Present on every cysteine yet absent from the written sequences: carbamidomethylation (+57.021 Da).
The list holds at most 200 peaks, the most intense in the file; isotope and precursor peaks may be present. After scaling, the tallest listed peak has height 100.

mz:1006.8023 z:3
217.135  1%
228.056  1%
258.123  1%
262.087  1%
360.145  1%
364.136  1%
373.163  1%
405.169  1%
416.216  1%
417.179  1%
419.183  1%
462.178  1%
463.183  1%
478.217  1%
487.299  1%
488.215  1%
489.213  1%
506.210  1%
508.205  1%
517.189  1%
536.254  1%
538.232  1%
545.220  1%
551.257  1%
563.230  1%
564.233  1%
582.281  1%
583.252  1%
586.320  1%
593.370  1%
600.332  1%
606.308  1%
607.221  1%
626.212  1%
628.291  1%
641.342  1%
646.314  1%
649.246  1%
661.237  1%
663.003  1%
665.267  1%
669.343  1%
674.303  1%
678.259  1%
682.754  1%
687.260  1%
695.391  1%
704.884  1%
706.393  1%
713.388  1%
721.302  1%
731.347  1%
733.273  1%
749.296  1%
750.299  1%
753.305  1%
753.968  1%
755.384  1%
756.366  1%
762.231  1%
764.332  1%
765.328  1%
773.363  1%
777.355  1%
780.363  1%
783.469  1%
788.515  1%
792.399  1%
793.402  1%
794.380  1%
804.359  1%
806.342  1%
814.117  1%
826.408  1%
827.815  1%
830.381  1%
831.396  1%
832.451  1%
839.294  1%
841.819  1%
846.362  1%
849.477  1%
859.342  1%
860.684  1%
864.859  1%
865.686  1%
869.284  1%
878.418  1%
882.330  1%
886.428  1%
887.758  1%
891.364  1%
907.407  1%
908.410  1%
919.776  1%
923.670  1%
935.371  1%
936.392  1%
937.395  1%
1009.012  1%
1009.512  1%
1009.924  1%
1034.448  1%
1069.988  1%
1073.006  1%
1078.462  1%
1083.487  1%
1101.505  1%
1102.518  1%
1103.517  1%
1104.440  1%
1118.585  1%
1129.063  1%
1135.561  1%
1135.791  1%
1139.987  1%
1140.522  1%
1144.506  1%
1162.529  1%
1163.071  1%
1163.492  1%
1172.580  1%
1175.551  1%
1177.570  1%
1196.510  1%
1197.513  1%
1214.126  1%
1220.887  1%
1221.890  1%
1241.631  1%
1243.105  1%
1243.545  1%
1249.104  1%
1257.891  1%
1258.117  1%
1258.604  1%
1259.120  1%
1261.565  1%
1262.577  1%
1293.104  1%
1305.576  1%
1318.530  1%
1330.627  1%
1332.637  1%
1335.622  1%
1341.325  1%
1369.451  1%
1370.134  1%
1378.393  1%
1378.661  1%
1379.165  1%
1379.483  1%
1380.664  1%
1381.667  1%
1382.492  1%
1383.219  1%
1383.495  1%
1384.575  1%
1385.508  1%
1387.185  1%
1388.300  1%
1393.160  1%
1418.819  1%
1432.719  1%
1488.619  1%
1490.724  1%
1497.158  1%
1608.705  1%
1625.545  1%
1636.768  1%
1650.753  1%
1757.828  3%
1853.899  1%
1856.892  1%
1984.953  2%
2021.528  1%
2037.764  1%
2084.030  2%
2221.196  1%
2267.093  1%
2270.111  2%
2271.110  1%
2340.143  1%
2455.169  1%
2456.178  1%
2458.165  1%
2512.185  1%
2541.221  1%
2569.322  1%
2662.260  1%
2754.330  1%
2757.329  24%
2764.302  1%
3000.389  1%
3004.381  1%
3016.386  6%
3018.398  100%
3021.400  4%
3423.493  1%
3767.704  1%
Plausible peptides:
1) TCPFGDAWVQVPTATNTAHSLVECSNR, toss-up
Marked peaks:
* 3018.398 = prec
* 2757.329 = y25
* 1757.828 = y16
* 2084.030 = y19
* 2270.111 = y20
* 1984.953 = y18
* 935.371 = b8
* 678.259 = b6
* 2456.178 = y22
* 749.296 = b7
* 1856.892 = y17
* 1034.448 = b9
* 262.087 = b2
* 506.210 = b4
* 1261.565 = b11
* 919.776 = y25+++
* 1379.165 = y25++
* 417.179 = internal PFGD
* 563.230 = b5
* 750.299 = b7 iso1
* 1135.561 = y20++
* 564.233 = b5 iso1
* 665.267 = y5
* 721.302 = a7
* 488.215 = internal PFGDA
* 1370.134 = y25-H2O++
* 1177.570 = b22++
* 1262.577 = b11 iso1
* 2271.110 = y20 iso1
* 1330.627 = y24++
* 1101.505 = y9
* 1144.506 = b10-H2O
* 628.291 = y11-H2O++
* 780.363 = y14++
* 1083.487 = y9-H2O
* 478.217 = a4
* 1243.545 = b11-H2O
* 764.332 = y6
* 545.220 = b5-H2O
* 551.257 = y9++

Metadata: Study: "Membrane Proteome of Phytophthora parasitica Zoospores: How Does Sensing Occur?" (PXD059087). The origin of the sample is Phytophthora nicotianae. Sample details: material: zoospore flagella membrane fraction; time: zoospore stage; medium: V8 liquid medium, then 2% water agar for 7 days, zoospores released in water; extract: membrane-enriched (Mem-PER), SDS-PAGE gel band in-gel tryptic digest. Proteolytic enzyme: trypsin. MS used: timsTOF Pro.